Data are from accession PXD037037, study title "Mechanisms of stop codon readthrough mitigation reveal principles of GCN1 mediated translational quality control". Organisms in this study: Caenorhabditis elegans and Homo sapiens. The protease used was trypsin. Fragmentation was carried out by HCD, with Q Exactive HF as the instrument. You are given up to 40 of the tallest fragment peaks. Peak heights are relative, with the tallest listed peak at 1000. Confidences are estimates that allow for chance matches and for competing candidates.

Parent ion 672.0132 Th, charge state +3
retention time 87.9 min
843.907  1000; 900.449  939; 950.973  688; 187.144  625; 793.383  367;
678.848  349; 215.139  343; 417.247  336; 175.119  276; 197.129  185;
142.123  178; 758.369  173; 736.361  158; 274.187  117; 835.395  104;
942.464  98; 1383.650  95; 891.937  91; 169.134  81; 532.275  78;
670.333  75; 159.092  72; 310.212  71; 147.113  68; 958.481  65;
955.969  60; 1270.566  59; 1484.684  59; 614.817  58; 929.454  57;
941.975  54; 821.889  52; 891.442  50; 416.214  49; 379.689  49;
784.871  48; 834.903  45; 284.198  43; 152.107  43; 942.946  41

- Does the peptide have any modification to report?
  No reportable modification.

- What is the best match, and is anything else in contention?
  ITITNDQNRLSPEDIER
Confidence: 0.99

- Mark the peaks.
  [(175.119, "y(1)+"), (187.144, "a(2)+"), (197.129, "b(2)-H2O+"), (215.139, "b(2)+"), (310.212, "b(3)-H2O+"), (379.689, "y(6)++"), (417.247, "y(3)+"), (532.275, "y(4)+"), (614.817, "y(10)++"), (670.333, "y(11)-NH3++"), (678.848, "y(11)++"), (736.361, "y(12)++"), (758.369, "y(6)+"), (784.871, "y(13)-NH3++"), (793.383, "y(13)++"), (834.903, "y(14)-H2O++"), (835.395, "y(14)-NH3++"), (843.907, "y(14)++"), (891.442, "y(15)-H2O++"), (891.937, "y(15)-NH3++"), (900.449, "b(8)+"), (941.975, "y(16)-H2O++"), (942.464, "y(16)-NH3++"), (950.973, "y(16)++"), (958.481, "y(8)+")]

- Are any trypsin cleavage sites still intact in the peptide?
  Missed sites: 1, after R9.

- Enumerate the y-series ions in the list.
  y1, y3, y4, y6, y8, y10, y11, y12, y13, y14 and y16.

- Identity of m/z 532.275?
  At m/z 532.275: y(4)+, corresponding to the last 4 residues (DIER), charge 1+.